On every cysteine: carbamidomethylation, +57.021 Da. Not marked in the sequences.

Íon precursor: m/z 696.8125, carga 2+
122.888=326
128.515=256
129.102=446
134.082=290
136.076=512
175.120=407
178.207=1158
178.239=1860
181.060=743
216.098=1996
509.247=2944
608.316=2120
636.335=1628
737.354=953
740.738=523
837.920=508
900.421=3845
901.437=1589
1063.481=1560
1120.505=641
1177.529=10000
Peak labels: immonium Y (136.076); y1 (175.120); b2 (216.098); y5 (509.247); y6 (608.316); y7 (737.354); y8 (900.421); y9 (1063.481); y10 (1120.505); y11 (1177.529)
Best match: SQGGYYEVGYGGR, probability 0.99
Error: -0.1 ppm
Intensity explained: 73%
Taxon: Trichoplusia ni
Observed mass: 1391.610 Da
Cleavage: one end was not made by the enzyme

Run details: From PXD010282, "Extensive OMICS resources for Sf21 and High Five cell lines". The study covers Spodoptera frugiperda and Trichoplusia ni. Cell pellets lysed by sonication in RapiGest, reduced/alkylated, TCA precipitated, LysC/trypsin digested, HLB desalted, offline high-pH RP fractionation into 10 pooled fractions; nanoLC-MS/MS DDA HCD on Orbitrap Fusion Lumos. Proteins were digested with trypsin. Fragment m/z values are singly charged equivalents where a charge could be assigned, and as recorded otherwise.